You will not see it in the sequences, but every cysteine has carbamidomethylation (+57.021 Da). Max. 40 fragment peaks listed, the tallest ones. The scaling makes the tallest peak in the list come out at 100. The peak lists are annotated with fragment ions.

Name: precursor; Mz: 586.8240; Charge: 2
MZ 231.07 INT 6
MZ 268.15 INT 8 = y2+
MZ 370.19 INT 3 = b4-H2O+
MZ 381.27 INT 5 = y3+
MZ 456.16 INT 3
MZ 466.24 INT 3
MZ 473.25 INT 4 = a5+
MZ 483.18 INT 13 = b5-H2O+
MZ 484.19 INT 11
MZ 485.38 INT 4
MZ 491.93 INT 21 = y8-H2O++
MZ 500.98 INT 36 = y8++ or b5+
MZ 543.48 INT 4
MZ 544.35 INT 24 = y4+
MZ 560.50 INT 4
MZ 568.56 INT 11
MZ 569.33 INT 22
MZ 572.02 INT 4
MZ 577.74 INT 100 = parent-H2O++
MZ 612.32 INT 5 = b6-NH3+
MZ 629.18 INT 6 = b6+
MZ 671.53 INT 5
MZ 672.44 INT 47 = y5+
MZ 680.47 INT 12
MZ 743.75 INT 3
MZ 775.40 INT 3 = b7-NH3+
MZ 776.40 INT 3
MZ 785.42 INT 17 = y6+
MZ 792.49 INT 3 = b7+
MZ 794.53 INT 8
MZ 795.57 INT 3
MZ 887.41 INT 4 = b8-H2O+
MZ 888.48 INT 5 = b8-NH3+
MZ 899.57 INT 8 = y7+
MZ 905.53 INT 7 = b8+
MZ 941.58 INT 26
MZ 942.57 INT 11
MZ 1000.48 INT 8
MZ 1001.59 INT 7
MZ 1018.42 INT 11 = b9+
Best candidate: GDTNIQYLLK[Label:13C(6)15N(2)] (confident)
Molecular formula: C46[13C]6H85N11[15N]2O17
Calculated mass: 1171.6328 Da
Explained intensity: 67%
Order taken from the database: G1-T3

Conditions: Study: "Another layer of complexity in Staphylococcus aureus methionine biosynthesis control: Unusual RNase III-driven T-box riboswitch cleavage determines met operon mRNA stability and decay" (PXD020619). Taxon: Staphylococcus aureus subsp. aureus str. Newman. Glass-bead lysis, TCEP reduction, iodoacetamide alkylation, tryptic in-solution digest, C18 ZipTip desalting; nanoLC (20 cm C18, 180 min acetonitrile gradient) on Orbitrap Elite/Velos Pro, full scan at 60,000 resolution, top-20 CID MS/MS in ion trap. Proteins were cut into peptides with trypsin. Method used for fragmentation: CID. Fragment tolerance: 0.5 m/z.